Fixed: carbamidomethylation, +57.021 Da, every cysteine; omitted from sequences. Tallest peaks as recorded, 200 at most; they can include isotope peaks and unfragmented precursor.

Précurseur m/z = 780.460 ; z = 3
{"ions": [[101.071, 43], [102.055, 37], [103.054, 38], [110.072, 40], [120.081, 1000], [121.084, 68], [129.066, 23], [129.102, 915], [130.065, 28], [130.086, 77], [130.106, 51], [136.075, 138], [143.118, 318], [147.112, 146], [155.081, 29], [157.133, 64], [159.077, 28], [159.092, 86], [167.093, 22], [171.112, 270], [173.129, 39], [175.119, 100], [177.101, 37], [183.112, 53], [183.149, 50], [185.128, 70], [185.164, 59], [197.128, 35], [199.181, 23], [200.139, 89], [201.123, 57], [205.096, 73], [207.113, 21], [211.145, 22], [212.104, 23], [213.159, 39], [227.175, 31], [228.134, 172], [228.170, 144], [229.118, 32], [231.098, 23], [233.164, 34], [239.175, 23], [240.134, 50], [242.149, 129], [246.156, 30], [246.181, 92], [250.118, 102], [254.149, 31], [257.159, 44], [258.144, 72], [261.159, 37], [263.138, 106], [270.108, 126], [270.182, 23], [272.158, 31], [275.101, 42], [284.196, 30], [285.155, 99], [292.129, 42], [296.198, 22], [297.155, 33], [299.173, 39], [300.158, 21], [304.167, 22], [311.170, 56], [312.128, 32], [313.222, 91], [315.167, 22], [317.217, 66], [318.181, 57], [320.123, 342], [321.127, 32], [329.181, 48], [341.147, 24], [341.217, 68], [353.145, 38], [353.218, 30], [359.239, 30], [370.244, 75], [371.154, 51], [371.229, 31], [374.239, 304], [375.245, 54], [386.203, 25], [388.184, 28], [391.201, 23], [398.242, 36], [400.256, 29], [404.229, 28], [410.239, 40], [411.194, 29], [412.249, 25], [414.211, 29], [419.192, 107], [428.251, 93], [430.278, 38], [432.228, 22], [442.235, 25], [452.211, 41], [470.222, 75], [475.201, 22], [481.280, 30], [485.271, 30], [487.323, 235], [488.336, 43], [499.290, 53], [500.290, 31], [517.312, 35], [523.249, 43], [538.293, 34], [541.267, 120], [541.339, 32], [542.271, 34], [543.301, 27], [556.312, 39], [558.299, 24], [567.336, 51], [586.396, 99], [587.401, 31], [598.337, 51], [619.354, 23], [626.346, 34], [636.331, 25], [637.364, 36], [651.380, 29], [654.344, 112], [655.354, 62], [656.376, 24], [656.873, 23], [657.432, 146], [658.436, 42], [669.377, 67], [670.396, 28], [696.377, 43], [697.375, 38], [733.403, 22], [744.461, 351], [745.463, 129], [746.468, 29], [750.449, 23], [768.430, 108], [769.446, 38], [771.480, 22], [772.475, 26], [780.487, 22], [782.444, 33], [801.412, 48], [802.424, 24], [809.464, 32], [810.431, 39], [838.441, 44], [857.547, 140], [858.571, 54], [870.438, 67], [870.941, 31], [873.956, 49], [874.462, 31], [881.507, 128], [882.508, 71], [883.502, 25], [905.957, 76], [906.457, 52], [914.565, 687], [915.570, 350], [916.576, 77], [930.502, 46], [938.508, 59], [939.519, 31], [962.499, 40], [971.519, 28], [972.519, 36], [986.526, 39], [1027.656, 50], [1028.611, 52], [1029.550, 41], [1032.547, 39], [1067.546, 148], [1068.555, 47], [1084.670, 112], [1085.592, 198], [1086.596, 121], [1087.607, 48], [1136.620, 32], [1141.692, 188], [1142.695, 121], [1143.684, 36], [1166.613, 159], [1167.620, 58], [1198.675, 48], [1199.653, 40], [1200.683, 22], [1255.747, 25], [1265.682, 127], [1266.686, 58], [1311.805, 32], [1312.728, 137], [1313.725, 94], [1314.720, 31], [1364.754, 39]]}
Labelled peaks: y1 +K (147.112) | y2 +V (246.181) | y3 +A (317.217) | y4 +G (374.239) | y5 +I (487.323) | y6 +V (586.396) | y7 +A (657.432) | y8 +S (744.461) | y9 +L (857.547) | y10 +G (914.565) | y11 +I (1027.656) | y12 +G (1084.670) | y13 +G (1141.692) | y15 +GL (1311.805) | b2 +VK (228.170) | b8 (768.430) | b9 +I (881.507) | b11 +FG (1085.592) | b11²⁺ (543.301) | b12 +L (1198.675) | b14 +GG (1312.728) | y1-H2O (129.102) | y1-NH3 (130.086) | b2-NH3 (211.145) | b4-NH3²⁺ (183.112) | b5-H2O²⁺ (240.134) | b13-H2O²⁺ (619.354) | b16-NH3²⁺ (733.403) | GA-CO internal (101.071) | GA internal (129.066) | VA-CO internal (143.118) | PG internal (155.081) | AI-CO internal (157.133) | SA internal (159.077) | VA internal (171.112) | TV-CO internal (173.129) | FG-CO internal (177.101) | AI internal (185.128) | VI-CO internal (185.164) | TV internal (201.123) | FG internal (205.096) | VI internal (213.159) | GLG internal (228.134) | IF-CO internal (233.164) | IGA internal (242.149) | TVA-H2O internal (254.149) | GLS internal (258.144) | IF internal (261.159) | PGD internal (270.108) | VIG internal (270.182) | TVA internal (272.158) | VAI internal (284.196) | GLGG internal (285.155) | IFG internal (318.181) | GLSA internal (329.181) | LGGI internal (341.217) | PGDT internal (371.154) | IGLS internal (371.229) | PGDTV internal (470.222) | imm(F) (120.081) | imm(F) 13C (121.084) | y1-H2O 13C (130.106) | y4 13C (375.245) | y6 13C (587.401) | y7 13C (658.436) | y8 13C (745.463) | y8 13C2 (746.468) | b9 13C (882.508) | y10 13C (915.570) | y10 13C2 (916.576) | b11 13C (1086.596) | b11 13C2 (1087.607) | y13 13C (1142.695) | b14 13C (1313.725) | b14 13C2 (1314.720)
Putative IDs:
  VKPGDTVAIFGLGGIGLSAVIGAVK, probability 99%
Mods: none | Calculated monoisotopic mass: 2338.3624 Da | Intensity explained: 61% | Cleavages seen: 18 of 24 | Stretches of unproven order: V1-K2, P3-A8
Likely co-fragmented peptide: DGFVIAGGGGM[Oxidation]VVVEELEHALAR (3+, m/z 781.40): y1 (175.119) | y2 (246.156) | b3 (320.123) | y3 (359.239) | b4 (419.192) | y4 (430.278) | y5 (567.336) | y6 (696.377) | y7 (809.464) | y8 (938.508) | y9 (1067.546) | y10 (1166.613) | y11 (1265.682) | y12 (1364.754)

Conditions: The proteins had been digested by trypsin. Instrument and fragmentation method: Q Exactive HF, HCD.